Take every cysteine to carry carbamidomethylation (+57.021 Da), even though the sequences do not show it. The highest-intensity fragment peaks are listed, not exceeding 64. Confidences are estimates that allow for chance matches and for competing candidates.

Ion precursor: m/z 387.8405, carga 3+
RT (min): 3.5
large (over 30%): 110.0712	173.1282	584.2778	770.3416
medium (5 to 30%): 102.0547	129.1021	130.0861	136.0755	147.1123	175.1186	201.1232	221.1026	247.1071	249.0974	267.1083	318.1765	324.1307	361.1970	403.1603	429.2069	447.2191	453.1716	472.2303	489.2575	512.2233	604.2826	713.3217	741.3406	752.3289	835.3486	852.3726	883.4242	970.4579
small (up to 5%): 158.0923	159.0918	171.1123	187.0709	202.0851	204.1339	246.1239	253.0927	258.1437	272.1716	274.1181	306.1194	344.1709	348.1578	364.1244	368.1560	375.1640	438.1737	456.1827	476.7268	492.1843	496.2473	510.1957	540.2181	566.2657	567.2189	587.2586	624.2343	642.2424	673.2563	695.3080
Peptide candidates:
#1 QYEHDQWR [very strong]
Chemical formula: C51H68N16O16; Error: -0.2 ppm; Residues whose order the peaks leave open: Q1-E3
Fragment matches:
* 110.0712 = imm(H)
* 136.0755 = imm(Y)
* 604.2826 = y(4)
* 175.1186 = y(1)
* 741.3406 = y(5)
* 489.2575 = y(3)
* 472.2303 = y(3)-NH3
* 361.1970 = y(2)
* 403.1603 = b(3)-H2O
* 852.3726 = y(6)-H2O
* 102.0547 = imm(E)
* 540.2181 = b(4)-H2O
* 158.0923 = y(1)-NH3
* 274.1181 = b(2)-H2O
* 587.2586 = y(4)-NH3
* 510.1957 = int. EHDQ
* 159.0918 = imm(W)
* 344.1709 = y(2)-NH3
* 673.2563 = b(5)

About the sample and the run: The protease used was trypsin. Run on Orbitrap Fusion Lumos.